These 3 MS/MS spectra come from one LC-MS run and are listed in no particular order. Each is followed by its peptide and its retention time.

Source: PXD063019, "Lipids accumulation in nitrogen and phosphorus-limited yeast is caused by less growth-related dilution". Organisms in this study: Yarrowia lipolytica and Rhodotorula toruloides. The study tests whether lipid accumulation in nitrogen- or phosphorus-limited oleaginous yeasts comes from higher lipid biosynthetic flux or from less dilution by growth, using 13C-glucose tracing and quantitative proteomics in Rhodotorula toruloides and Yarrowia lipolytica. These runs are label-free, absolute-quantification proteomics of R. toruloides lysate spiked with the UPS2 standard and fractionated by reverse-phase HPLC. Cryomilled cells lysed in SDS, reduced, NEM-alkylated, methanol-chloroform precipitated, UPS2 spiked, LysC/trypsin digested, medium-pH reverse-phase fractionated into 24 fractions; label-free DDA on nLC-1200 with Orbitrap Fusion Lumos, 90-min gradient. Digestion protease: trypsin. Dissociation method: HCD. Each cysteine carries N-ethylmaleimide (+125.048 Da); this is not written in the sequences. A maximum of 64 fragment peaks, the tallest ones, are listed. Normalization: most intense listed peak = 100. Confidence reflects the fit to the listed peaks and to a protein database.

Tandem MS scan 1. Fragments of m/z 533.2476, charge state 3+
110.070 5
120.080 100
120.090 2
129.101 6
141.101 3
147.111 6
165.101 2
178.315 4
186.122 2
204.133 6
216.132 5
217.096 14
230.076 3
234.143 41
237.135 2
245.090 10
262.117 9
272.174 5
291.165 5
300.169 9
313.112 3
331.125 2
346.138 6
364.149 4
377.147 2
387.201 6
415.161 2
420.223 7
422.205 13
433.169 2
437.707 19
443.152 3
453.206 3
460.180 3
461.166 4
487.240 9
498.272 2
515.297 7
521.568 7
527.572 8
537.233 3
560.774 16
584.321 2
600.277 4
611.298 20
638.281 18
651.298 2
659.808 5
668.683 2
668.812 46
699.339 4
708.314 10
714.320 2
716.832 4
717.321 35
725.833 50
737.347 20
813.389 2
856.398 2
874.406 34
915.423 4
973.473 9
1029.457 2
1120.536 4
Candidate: FNDTFVHVTDMSGK
Posterior probability: 99%
Annotated peaks:
147.11: y1
204.13: y2
291.17: y3
422.21: y4
537.23: y5
638.28: y6
737.35: y7
874.41: y8
437.71: y8 2+
973.47: y9
487.24: y9 2+
1120.54: y10
560.77: y10 2+
611.30: y11 2+
668.81: y12 2+
725.83: y13 2+
262.12: b2
377.15: b3
129.10: y1-H2O
186.12: y2-H2O
856.40: y8-H2O
659.81: y12-H2O 2+
716.83: y13-H2O 2+
245.09: b2-NH3
460.18: b4-H2O
461.17: b4-NH3
527.57: p-NH3 3+
230.08: internal-ND
237.14: internal-VH
313.11: internal-NDT-H2O
331.13: internal-NDT
346.14: internal-DTF-H2O
364.15: internal-DTF
453.21: internal-HVTD
110.07: immonium H
120.08: immonium F
Recorded at 53.5 min

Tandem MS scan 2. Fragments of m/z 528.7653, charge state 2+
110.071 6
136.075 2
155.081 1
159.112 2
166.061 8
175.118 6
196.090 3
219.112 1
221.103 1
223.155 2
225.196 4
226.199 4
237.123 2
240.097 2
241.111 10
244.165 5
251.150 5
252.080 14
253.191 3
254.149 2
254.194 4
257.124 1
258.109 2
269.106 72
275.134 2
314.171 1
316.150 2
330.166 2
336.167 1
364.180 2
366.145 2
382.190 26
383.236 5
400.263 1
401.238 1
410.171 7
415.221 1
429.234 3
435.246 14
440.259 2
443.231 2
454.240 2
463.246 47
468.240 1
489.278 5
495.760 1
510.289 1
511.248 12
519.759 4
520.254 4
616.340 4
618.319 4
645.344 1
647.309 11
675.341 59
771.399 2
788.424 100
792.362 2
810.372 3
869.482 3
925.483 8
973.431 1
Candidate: MHLGENTVR
Posterior probability: 99%
Annotated peaks:
175.12: y1
489.28: y4
618.32: y5
675.34: y6
788.42: y7
925.48: y8
463.25: y8 2+
269.11: b2
382.19: b3
771.40: y7-NH3
454.24: y8-H2O 2+
364.18: b3-H2O
241.11: a2
519.76: p-H2O 2+
520.25: p-NH3 2+
223.16: internal-HL-CO
251.15: internal-HL
110.07: immonium H
Recorded at 24.3 min

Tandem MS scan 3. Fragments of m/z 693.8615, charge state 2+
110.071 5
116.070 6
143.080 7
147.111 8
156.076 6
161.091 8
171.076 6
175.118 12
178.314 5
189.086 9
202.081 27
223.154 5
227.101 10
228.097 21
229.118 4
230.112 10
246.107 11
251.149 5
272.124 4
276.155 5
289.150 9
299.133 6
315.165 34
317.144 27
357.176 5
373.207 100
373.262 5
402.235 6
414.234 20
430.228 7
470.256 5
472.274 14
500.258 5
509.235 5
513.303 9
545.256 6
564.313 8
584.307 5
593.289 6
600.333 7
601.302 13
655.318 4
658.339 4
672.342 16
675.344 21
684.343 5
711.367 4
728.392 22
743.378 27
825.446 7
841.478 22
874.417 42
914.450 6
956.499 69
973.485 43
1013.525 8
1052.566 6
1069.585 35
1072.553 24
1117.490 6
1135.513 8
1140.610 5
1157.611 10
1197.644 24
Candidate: SNIVVMAATNRPN
Posterior probability: 99%
Annotated peaks:
230.11: y2
500.26: y4
601.30: y5
672.34: y6
743.38: y7
874.42: y8
973.49: y9
1072.55: y10
202.08: b2
315.17: b3
414.23: b4
513.30: b5
1157.61: b11
655.32: y6-NH3
Recorded at 45.4 min